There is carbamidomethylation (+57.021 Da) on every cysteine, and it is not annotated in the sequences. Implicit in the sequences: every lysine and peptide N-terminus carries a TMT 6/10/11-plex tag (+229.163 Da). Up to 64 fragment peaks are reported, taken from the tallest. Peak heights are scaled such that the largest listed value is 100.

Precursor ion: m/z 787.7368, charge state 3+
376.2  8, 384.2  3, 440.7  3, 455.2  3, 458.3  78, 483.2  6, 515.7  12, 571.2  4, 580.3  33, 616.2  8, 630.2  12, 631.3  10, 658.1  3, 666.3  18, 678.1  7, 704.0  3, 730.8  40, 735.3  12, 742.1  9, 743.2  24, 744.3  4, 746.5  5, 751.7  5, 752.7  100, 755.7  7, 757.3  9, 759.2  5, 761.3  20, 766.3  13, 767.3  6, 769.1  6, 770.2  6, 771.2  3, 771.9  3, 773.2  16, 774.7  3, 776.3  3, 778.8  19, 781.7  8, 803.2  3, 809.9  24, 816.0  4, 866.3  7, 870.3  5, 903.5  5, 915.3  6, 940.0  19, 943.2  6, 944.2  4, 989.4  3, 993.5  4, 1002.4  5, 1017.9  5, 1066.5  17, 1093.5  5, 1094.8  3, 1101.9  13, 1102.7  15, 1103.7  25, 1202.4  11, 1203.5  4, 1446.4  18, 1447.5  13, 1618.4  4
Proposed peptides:
1. PGVFIPSCDEDGYYRK: 99%
Calculated monoisotopic mass: 2360.1877 Da
Mass error: +0.4 ppm
Intensity explained: 57%
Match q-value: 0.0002
Protein: Testican-2 (Spock2, Q9ER58)
Location: 329-344
Neutral mass: 2360.189 Da
Residues the ladder does not order: S7-D9, Y13-R15
Marked peaks:
376.2 → y1
384.2 → b2
455.2 → a3
458.3 → y5^2
483.2 → b3
515.7 → y6^2
580.3 → y7^2
630.2 → b4
666.3 → b10^2
743.2 → b5
744.3 → b5 M+1
752.7 → b12^2
761.3 → y10^2
781.7 → prec-18^3
809.9 → y11^2
866.3 → y12^2
940.0 → y13^2
989.4 → y14^2
993.5 → b15^2
1017.9 → y15^2
1202.4 → b9
1203.5 → b9 M+1
1446.4 → b11
1447.5 → b11 M+1
1618.4 → y11

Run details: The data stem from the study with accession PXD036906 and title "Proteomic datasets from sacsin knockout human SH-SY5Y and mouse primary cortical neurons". Organism of origin: Mus musculus. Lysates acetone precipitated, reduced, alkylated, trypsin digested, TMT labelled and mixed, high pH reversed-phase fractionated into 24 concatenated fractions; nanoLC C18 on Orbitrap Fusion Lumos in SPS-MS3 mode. The proteins were cleaved with trypsin. Dissociation method: CID. Fragment tolerance: 0.5 m/z.